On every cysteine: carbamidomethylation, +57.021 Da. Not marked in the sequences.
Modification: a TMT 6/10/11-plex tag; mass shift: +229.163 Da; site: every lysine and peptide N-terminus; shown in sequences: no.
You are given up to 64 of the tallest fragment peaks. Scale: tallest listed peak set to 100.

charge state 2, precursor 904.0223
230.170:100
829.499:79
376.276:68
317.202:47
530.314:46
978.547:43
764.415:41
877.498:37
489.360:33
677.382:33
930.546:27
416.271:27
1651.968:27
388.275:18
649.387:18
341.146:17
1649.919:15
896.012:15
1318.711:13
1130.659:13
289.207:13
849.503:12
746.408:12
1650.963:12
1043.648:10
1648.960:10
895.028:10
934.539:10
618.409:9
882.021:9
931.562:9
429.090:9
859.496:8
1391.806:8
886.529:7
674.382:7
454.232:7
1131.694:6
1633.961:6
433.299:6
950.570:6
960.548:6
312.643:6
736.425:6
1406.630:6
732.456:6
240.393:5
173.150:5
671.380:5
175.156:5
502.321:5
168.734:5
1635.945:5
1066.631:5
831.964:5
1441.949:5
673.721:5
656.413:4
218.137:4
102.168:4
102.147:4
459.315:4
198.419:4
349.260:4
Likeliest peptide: SVNFSLTPNEIK, 99%
Modifications: only the fixed ones | Chemical formula: C76[13C]8H137N17[15N]2O24 | Calculated mass: 1806.0293 Da | Mass error: +0.4 ppm | Order taken from the database: P8-N9
Peak assignments:
230.170:100 "tag ion"
829.499:79 "y5"
376.276:68 "y1"
317.202:47 "b1"
530.314:46 "b3"
978.547:43 "b7"
764.415:41 "b5"
877.498:37 "b6"
489.360:33 "y2"
677.382:33 "b4"
930.546:27 "y6"
416.271:27 "b2"
1651.968:27 "none"
388.275:18 "a2"
649.387:18 "a4"
341.146:17 "int(PNE)"
1649.919:15 "none"
896.012:15 "none"
1318.711:13 "none"
1130.659:13 "y8"
289.207:13 "a1"
849.503:12 "a6"
746.408:12 "b5-18"
1650.963:12 "none"
1043.648:10 "none"
1648.960:10 "none"
895.028:10 "none"
934.539:10 "none"
618.409:9 "y3"
882.021:9 "none"
931.562:9 "none"
429.090:9 "none"
859.496:8 "b6-18"
1391.806:8 "none"
886.529:7 "none"
674.382:7 "none"
454.232:7 "int(PNEI)"
1131.694:6 "none"
1633.961:6 "none"
433.299:6 "none"
950.570:6 "none"
960.548:6 "none"
312.643:6 "none"
736.425:6 "none"
1406.630:6 "none"
732.456:6 "none"
240.393:5 "none"
173.150:5 "none"
671.380:5 "none"
175.156:5 "none"
502.321:5 "a3"
168.734:5 "none"
1635.945:5 "none"
1066.631:5 "none"
831.964:5 "none"
1441.949:5 "none"
673.721:5 "none"
656.413:4 "none"
218.137:4 "none"
102.168:4 "none"
102.147:4 "none"
459.315:4 "none"
198.419:4 "none"
349.260:4 "none"

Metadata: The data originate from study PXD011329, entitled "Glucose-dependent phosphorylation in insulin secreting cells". Sample source (organism): Rattus norvegicus. Sample conditions: strain: INS-1E; material: cell lysate; medium: Krebs-Ringer bicarbonate HEPES buffer; multiplexed conditions: high glucose 16.7 mM and low glucose 2.5 mM at 5, 30 and 60 min. Digested with trypsin. Source instrument: LTQ Orbitrap Elite.